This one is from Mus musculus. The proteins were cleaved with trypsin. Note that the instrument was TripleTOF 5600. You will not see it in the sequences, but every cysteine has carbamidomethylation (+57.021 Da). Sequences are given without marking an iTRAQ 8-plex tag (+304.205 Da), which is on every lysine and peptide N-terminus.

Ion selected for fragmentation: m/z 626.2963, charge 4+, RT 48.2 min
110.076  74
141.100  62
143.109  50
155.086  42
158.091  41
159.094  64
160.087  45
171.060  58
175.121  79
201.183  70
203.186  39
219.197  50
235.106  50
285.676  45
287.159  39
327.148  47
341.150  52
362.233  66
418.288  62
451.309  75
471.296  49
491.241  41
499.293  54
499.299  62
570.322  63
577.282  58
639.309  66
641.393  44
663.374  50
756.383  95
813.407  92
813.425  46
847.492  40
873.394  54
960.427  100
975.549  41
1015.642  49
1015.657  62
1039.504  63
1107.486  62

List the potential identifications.
GHAADGPENLEFSSFMFWR [99%]

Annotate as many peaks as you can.
158.091: y1-NH3+; 159.094: imm. W; 175.121: y1+; 235.106: int FS; 362.233: b1+; 471.296: a2+; 491.241: y3-NH3+; 499.293: b2+; 570.322: b3+; 577.282: b9++; 639.309: y4+; 756.383: b5+; 813.407: b6+; 873.394: y6+; 960.427: y7+; 1039.504: b8+; 1107.486: y8+

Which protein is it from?
RNA-binding protein NOB1 (Nob1, Q8BW10), residues 144 to 162.

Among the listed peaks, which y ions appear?
y1, y4, y6, y7 and y8.